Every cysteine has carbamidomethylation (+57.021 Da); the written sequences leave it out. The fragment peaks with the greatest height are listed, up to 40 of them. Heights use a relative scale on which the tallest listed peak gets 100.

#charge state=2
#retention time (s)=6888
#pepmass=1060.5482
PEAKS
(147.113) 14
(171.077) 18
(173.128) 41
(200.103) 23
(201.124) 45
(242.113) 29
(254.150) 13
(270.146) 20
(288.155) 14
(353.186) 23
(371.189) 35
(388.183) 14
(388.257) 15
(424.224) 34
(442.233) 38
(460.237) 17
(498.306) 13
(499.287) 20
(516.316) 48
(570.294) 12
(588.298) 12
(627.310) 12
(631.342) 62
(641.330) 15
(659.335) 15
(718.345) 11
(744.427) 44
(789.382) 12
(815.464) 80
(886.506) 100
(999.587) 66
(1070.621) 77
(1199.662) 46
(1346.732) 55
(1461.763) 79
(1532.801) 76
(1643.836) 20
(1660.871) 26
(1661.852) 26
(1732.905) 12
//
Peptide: SLSTAQADFEALAALDQQIK, very strong, 99%
Modified residues: none | Chemical formula: C92H150N24O33 | Precursor mass error: +1.0 ppm | Explained intensity: 86%
Fragment matches: y1+ 147.113, y3+ 388.257, y4+ 516.316, y5+ 631.342, y6+ 744.427, y7+ 815.464, y8+ 886.506, y9+ 999.587, y10+ 1070.621, y11+ 1199.662, y12+ 1346.732, y13+ 1461.763, y14+ 1532.801, y15+ 1660.871, b2+ 201.124, b3+ 288.155, b5+ 460.237, b6+ 588.298, b7+ 659.335, y4-H2O+ 498.306, y4-NH3+ 499.287, y15-NH3+ 1643.836, b3-H2O+ 270.146, b4-H2O+ 371.189, b5-H2O+ 442.233, b6-H2O+ 570.294, b7-H2O+ 641.330, a2+ 173.128, int(AQ) 200.103, int(STAQ) 388.183

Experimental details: Protease used: trypsin. Instrument | Q Exactive HF.